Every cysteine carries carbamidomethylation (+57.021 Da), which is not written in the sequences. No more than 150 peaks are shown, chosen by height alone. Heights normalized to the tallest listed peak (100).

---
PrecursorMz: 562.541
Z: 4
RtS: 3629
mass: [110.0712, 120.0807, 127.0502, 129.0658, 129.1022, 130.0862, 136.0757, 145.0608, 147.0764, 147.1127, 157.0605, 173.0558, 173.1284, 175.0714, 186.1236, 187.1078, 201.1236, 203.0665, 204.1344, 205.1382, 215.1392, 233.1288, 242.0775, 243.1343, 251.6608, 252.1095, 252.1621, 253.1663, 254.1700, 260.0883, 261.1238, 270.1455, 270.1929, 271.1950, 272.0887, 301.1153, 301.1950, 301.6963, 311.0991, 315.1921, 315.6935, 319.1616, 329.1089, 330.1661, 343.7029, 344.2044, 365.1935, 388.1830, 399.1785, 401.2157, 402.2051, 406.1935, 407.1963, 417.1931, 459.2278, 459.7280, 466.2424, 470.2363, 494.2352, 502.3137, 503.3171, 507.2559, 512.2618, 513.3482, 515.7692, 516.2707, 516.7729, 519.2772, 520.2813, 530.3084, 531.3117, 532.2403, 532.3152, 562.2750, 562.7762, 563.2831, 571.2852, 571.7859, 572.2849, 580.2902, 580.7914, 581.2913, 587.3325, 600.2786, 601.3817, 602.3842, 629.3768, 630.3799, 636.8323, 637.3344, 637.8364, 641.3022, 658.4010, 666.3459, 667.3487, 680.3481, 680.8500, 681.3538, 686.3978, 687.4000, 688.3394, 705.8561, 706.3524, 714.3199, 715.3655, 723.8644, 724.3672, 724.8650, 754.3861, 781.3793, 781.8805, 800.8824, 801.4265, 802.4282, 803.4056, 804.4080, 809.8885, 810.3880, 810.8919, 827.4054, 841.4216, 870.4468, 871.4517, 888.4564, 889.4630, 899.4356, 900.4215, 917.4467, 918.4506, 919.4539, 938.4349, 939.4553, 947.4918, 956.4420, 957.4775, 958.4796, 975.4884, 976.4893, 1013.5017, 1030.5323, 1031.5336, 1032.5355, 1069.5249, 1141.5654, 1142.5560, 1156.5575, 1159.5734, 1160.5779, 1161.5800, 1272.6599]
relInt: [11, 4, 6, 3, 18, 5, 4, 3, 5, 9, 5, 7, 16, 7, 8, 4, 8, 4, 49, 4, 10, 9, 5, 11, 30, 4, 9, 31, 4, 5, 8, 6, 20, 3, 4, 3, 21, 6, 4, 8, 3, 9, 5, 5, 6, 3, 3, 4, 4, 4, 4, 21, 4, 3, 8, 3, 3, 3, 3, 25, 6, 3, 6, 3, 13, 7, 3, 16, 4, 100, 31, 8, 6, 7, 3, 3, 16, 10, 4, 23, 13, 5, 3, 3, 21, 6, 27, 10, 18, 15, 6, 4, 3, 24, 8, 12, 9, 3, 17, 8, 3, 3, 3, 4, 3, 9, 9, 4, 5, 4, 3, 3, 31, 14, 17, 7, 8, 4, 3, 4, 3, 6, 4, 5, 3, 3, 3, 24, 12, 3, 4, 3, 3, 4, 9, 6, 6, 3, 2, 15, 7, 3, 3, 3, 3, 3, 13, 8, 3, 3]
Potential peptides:
* IRPYVGDSSLEINHFLSDGK 0.99
Explained intensity: 86%
Bond coverage: 17 of 19
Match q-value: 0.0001
Protein match: Adenylosuccinate synthetase (purA, A0A857DMI8)
Residues: 196-215
Species: Dehalobacter restrictus
Observed mass: 2246.135 Da
Order taken from the database: I1-R2, P3-Y4
Fragment ions: y1 = 147.1127; y2 = 204.1344; y3 = 319.1616; y4 = 406.1935; y5 = 519.2772; y6 = 666.3459; y7 = 803.4056; y7^2 = 402.2051; y8 = 917.4467; y8^2 = 459.2278; y9 = 1030.5323; y9^2 = 515.7692; y10 = 1159.5734; y10^2 = 580.2902; y11 = 1272.6599; y11^2 = 636.8323; y12^2 = 680.3481; y13^2 = 723.8644; y14^2 = 781.3793; y15^2 = 809.8885; b2 = 270.1929; b4 = 530.3084; b5 = 629.3768; b5^2 = 315.1921; b6 = 686.3978; b6^2 = 343.7029; b7 = 801.4265; b7^2 = 401.2157; b8 = 888.4564; b9 = 975.4884; y1-18 = 129.1022; y1-17 = 130.0862; y2-18 = 186.1236; y2-17 = 187.1078; y4-18 = 388.1830; y8-18 = 899.4356; y8-17 = 900.4215; y9-17 = 1013.5017; y9-17^2 = 507.2559; y10-18 = 1141.5654; y10-18^2 = 571.2852; y15-18^2 = 800.8824; b2-17 = 253.1663; b8-18 = 870.4468; b9-18 = 957.4775; a4 = 502.3137; a5 = 601.3817; a6 = 658.4010; a9 = 947.4918; internal-GD-28 = 145.0608; internal-SS-28 = 147.0764; internal-SS-18 = 157.0605; internal-GD = 173.0558; internal-SL-28 = 173.1284; internal-SS = 175.0714; internal-SL = 201.1236; internal-DS = 203.0665; internal-LE-28 = 215.1392; internal-PY-28 = 233.1288; internal-GDS-18 = 242.0775; internal-LE = 243.1343; internal-NH = 252.1095; internal-GDS = 260.0883; internal-PY = 261.1238; internal-SLE = 330.1661; internal-INH = 365.1935; internal-NHF = 399.1785; internal-EINH = 494.2352; internal-INHF = 512.2618; internal-PYVGD = 532.2403; H immonium = 110.0712; F immonium = 120.0807; Y immonium = 136.0757; y2 isotope = 205.1382; b2-17 isotope = 254.1700; b2 isotope = 271.1950; b5^2 isotope = 315.6935; b6^2 isotope = 344.2044; y4 isotope = 407.1963; y8^2 isotope = 459.7280; a4 isotope = 503.3171; y9^2 isotope = 516.2707; y9^2 2nd isotope = 516.7729; y5 isotope = 520.2813; b4 isotope = 531.3117; b4 2nd isotope = 532.3152; y10-18^2 isotope = 571.7859; y10-18^2 2nd isotope = 572.2849; y10^2 isotope = 580.7914; y10^2 2nd isotope = 581.2913; a5 isotope = 602.3842; b5 isotope = 630.3799; y11^2 isotope = 637.3344; y11^2 2nd isotope = 637.8364; y6 isotope = 667.3487; y12^2 isotope = 680.8500; y12^2 2nd isotope = 681.3538; b6 isotope = 687.4000; y13^2 isotope = 724.3672; y13^2 2nd isotope = 724.8650; y14^2 isotope = 781.8805; b7 isotope = 802.4282; y7 isotope = 804.4080; y15^2 isotope = 810.3880; y15^2 2nd isotope = 810.8919; b8-18 isotope = 871.4517; b8 isotope = 889.4630; y8 isotope = 918.4506; y8 2nd isotope = 919.4539; b9-18 isotope = 958.4796; b9 isotope = 976.4893; y9 isotope = 1031.5336; y9 2nd isotope = 1032.5355; y10 isotope = 1160.5779; y10 2nd isotope = 1161.5800

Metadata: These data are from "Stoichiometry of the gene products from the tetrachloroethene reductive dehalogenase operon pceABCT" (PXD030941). Sample: Dehalobacter restrictus. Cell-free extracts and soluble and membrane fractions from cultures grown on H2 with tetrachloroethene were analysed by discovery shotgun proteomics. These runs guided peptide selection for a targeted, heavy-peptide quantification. Proteolysis was carried out with trypsin. Fragmentation: HCD; instrument: Orbitrap Exploris 480.